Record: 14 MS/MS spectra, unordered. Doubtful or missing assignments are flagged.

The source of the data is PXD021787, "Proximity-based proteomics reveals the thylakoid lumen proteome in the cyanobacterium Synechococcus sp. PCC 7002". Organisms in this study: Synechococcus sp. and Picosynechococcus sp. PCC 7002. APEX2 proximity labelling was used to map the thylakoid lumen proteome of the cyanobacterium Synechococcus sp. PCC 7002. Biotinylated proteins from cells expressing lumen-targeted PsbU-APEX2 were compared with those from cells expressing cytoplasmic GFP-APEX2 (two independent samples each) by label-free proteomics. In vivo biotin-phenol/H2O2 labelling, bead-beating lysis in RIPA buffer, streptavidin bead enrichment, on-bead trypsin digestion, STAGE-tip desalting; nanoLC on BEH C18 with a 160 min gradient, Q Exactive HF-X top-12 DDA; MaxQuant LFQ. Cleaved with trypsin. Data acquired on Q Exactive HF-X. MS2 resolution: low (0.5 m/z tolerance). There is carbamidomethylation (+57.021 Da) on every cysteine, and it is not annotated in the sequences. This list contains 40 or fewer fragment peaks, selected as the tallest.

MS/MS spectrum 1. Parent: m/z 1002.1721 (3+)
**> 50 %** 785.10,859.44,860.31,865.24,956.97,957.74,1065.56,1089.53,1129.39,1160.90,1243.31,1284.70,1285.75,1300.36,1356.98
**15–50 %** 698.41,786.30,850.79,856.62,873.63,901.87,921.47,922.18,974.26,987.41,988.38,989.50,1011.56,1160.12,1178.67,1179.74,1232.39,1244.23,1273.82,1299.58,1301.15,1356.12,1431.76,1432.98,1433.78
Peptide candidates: {"IADRLEALEGTDFHCLATDQVELISGK at M+3": "99%"}
Labelled peaks:
698.41 b6
785.10 b14^2+
856.62 y8-NH3 or b15-NH3^2+
859.44 y15^2+
865.24 b15^2+
873.63 y8
901.87 y24^3+
921.47 b16^2+
956.97 b17^2+
1011.56 b9
1089.53 y10
1129.39 b20^2+
1178.67 b21^2+
1243.31 b22^2+
1273.82 y12 or y23^2+
1284.70 b12
1285.75 b12 isotope
1299.58 b23^2+
1356.12 b24^2+
1431.76 b13
1433.78 y13

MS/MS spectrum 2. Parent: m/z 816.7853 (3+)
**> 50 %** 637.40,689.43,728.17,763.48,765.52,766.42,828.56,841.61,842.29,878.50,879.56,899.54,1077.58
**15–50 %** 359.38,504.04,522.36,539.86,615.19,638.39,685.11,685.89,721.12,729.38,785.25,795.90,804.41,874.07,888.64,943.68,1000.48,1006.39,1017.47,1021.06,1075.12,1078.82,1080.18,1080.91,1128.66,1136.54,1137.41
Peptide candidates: {"LM[Oxidation]LLQIVTAEQLAQLQDYALR at M+2": "99%"}
Labelled peaks:
359.38 y3
504.04 y8^2+
522.36 y4
637.40 y5
638.39 y5 isotope
685.89 b12^2+
721.12 b13^2+
765.52 y6
785.25 b14^2+
841.61 b15^2+
878.50 y7
1077.58 y9
1080.18 b19^2+
1128.66 b10
1136.54 b20^2+

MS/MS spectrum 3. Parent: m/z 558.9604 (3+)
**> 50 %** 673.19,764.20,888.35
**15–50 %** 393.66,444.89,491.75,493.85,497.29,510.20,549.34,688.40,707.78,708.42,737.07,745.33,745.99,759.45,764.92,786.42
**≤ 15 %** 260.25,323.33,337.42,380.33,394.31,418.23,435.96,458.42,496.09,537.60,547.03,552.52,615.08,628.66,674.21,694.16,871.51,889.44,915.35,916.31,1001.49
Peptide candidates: {"IAPNNYIEAQNWLK at M+1": "50%", "LAPNNYIEAQNWLK at M+1": "50%"}
Labelled peaks under the best match:
260.25 y2
337.42 b6^2+
380.33 y6^2+
393.66 b7^2+
444.89 y7^2+
458.42 b8^2+
493.85 b9^2+
510.20 b5
552.52 precursor-H2O^3+
615.08 b11^2+
673.19 b6
674.21 b6 isotope
688.40 y5
707.78 b12^2+
745.33 y12^2+
759.45 y6
764.20 b13^2+
786.42 b7
871.51 y7-NH3
888.35 y7
889.44 y7 isotope
915.35 b8
916.31 b8 isotope
1001.49 y8

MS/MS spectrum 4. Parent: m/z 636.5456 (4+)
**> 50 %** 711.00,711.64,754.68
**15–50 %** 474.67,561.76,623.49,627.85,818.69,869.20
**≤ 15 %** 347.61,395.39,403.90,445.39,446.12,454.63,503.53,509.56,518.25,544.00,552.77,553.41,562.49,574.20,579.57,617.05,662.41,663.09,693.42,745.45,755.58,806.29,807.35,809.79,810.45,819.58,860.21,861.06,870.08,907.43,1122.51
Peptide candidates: {"PDHNNDITQSPSLDRDCTTLSR at M+1": "90%"}
Labelled peaks:
403.90 b7^2+
446.12 b4-H2O
474.67 y12^3+
503.53 y13^3+
518.25 b9^2+
561.76 b10^2+
562.49 y9^2+
662.41 y11^2+
693.42 b6
711.00 y12^2+
745.45 y13-H2O^2+
754.68 y13^2+
806.29 b7
807.35 b7 isotope
818.69 y14^2+
869.20 y15^2+
907.43 b8
1122.51 b10

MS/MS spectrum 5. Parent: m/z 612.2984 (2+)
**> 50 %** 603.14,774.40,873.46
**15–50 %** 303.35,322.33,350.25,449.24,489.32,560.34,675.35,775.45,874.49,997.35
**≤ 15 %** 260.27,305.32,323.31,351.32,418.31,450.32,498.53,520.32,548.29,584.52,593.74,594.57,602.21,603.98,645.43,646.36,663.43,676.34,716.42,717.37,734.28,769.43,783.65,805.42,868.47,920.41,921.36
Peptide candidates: {"WYVVDAADQR at M+1": "99%"}
Labelled peaks:
303.35 y2
322.33 a2
350.25 b2
351.32 b2 isotope
418.31 y3
449.24 b3
450.32 b3 isotope
489.32 y4
520.32 a4
548.29 b4
560.34 y5
603.14 precursor-H2O^2+
645.43 b5-H2O
646.36 b5-NH3
663.43 b5
675.35 y6
676.34 y6 isotope
716.42 b6-H2O
717.37 b6-NH3
734.28 b6
774.40 y7
775.45 y7 isotope
805.42 b7
873.46 y8
874.49 y8 isotope
920.41 b8
921.36 b8 isotope

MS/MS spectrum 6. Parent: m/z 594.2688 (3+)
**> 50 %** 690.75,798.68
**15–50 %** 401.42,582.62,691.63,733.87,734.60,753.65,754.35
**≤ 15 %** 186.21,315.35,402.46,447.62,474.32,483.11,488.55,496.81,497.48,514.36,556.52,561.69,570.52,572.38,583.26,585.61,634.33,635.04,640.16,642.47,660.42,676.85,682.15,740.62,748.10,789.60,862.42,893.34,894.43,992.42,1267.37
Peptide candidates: {"GQQ[Deamidated]FDDHYFGAIPER": "95%"}
Labelled peaks:
186.21 b2
315.35 b3
401.42 y3
402.46 y3 isotope
514.36 y4
570.52 b9^2+
585.61 y5
634.33 b11^2+
642.47 y6
660.42 y11^2+
682.15 b12-H2O^2+
690.75 b12^2+
733.87 y12^2+
789.60 y7
798.68 y13^2+

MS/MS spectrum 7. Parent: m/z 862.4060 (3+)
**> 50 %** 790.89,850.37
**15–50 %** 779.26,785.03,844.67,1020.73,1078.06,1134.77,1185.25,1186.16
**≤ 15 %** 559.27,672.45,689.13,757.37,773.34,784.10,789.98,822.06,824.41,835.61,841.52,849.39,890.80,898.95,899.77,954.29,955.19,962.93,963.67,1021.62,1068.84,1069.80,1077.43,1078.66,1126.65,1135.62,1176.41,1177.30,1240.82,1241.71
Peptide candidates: {"LTTNNDQQEYYLTDVILHCDK at M+2": "98%"}
Labelled peaks:
559.27 y4
672.45 y5
689.13 y11^2+
824.41 y20^3+
841.52 b14-H2O^2+
850.37 b14^2+
898.95 y14^2+
954.29 y15-H2O^2+ or y15-NH3^2+
962.93 y15^2+
1020.73 y16^2+
1077.43 y17^2+
1134.77 y18^2+
1185.25 y19^2+

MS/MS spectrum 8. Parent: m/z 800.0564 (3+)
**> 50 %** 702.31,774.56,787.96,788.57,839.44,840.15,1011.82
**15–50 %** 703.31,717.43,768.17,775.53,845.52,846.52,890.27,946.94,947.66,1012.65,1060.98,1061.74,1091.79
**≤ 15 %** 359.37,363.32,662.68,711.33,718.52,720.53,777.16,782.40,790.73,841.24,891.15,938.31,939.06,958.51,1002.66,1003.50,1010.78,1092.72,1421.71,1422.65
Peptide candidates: {"EFVENTPWAHLDIAGPAWSEK at M+1": "99%"}
Labelled peaks:
359.37 y6^2+
363.32 y3
662.68 y12^2+
711.33 b12-H2O^2+
717.43 y6
718.52 y6 isotope
720.53 b12^2+ or b6
768.17 b13-H2O^2+
774.56 y7
775.53 y7 isotope
777.16 b13^2+
790.73 y14^2+
839.44 y15^2+
845.52 y8
846.52 y8 isotope
890.27 y16^2+
938.31 y17-H2O^2+
946.94 y17^2+
958.51 y9
1002.66 y18-H2O^2+
1003.50 b8
1011.82 y18^2+
1060.98 y19^2+
1421.71 b12-H2O
1422.65 b12-H2O isotope

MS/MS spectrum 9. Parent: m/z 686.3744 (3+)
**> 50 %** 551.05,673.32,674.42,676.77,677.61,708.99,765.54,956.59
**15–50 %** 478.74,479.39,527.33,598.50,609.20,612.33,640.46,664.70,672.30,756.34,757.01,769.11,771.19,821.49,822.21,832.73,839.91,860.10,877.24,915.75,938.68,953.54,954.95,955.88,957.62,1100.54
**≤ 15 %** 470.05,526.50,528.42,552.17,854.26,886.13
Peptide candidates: {"VNAEILAQNFPTLEQLQK at M+1": "90%"}
Labelled peaks:
527.33 b5
528.42 b5 isotope
551.05 b10^2+
640.46 b6
673.32 y11^2+
708.99 y12^2+
765.54 y13^2+
771.19 b14^2+
822.21 y14^2+
953.54 b9
956.59 y8
957.62 y8 isotope
1100.54 b10

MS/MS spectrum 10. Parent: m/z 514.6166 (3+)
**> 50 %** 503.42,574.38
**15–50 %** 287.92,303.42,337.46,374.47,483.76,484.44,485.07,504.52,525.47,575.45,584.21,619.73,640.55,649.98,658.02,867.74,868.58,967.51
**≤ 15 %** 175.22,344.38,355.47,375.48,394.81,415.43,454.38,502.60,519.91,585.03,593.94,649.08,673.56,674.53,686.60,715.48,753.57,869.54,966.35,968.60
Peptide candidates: {"LLQVADLDVAEAQR at M+1": "99%"}
Labelled peaks:
175.22 y1
287.92 y5^2+
303.42 y2
355.47 b3
374.47 y3
375.48 y3 isotope
394.81 y7^2+
454.38 b4
484.44 b9^2+
503.42 y4
504.52 y4 isotope
519.91 b10^2+
525.47 b5
574.38 y5
575.45 y5 isotope
593.94 y11^2+
640.55 b6
649.08 y12-H2O^2+
658.02 y12^2+
673.56 y6
753.57 b7
868.58 b8
869.54 b8 isotope

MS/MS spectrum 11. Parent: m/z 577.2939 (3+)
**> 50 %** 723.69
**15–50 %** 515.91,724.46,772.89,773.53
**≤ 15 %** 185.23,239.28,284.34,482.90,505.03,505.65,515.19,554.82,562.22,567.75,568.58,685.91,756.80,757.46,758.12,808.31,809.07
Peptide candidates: {"IAVPCWFVTHQSQR at M+1": "85%"}
Labelled peaks:
185.23 b2
284.34 b3
482.90 y11^3+
515.91 y12^3+
723.69 y11^2+
772.89 y12^2+
808.31 y13^2+

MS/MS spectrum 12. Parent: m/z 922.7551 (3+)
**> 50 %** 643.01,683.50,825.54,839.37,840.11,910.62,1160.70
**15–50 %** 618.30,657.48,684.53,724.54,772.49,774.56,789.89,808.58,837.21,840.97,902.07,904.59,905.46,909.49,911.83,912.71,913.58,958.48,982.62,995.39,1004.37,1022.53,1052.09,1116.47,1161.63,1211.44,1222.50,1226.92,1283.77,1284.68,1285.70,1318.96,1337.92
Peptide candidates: {"NTVTSGIEGAWTTYPTQWDN[Deamidated]GYFR at M+1": "35%"}
Labelled peaks:
643.01 y10^2+
657.48 y5
724.54 y11^2+
772.49 y6
789.89 b15^2+
825.54 y13^2+
904.59 b17^2+
909.49 y14-H2O^2+
958.48 y7
982.62 y16^2+
1116.47 b11
1222.50 b22^2+
1284.68 y10
1285.70 y10 isotope

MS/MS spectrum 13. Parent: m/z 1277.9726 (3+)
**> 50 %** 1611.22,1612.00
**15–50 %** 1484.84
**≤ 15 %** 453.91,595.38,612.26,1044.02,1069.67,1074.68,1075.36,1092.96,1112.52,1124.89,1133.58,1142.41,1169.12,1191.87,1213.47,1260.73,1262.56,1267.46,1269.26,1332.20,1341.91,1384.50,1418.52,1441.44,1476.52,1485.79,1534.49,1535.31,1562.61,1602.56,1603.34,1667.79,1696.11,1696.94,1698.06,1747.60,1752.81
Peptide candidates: {"NNVIGLPGVSN[Deamidated]SPAEVVVCEPHSFEEMPQIIQALR": "40%", "NNVIGLPGVSNSPAEVVVCEPHSFEEMPQ[Deamidated]IIQALR": "10%", "NNVIGLPGVSNSPAEVVVCEPHSFEEMPQIIQ[Deamidated]ALR": "10%"}
Labelled peaks under the best match:
1069.67 y9
1074.68 y29^3+
1112.52 y30^3+
1142.41 y19^2+
1169.12 y32^3+
1191.87 y20^2+
1441.44 y25^2+
1484.84 y26^2+
1534.49 y27^2+
1562.61 y28^2+
1611.22 y29^2+
1667.79 y30^2+
1696.11 y31^2+
1752.81 y32^2+

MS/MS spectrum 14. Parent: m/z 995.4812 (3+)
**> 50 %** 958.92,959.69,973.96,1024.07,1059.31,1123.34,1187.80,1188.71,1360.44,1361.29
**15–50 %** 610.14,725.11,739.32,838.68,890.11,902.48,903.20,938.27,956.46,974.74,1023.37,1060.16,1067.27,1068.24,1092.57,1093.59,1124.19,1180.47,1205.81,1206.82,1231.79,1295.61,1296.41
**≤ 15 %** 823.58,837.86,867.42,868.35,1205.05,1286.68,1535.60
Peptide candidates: {"MIHLINQLEIKDPEELEAQESEEM[Oxidation]V at M+1": "99%"}
Labelled peaks:
610.14 y5
725.11 b12^2+
739.32 y6
837.86 b14^2+
867.42 y7
890.11 y15^2+
902.48 b15^2+
938.27 y8
956.46 b24^3+
958.92 b16^2+
1023.37 b17^2+
1059.31 b18^2+
1067.27 y9
1068.24 y9 isotope
1092.57 b9
1093.59 b9 isotope
1123.34 b19^2+
1180.47 y10
1187.80 b20^2+
1205.81 b10
1206.82 b10 isotope
1286.68 b22-H2O^2+
1295.61 b22^2+
1360.44 b23^2+
1535.60 y13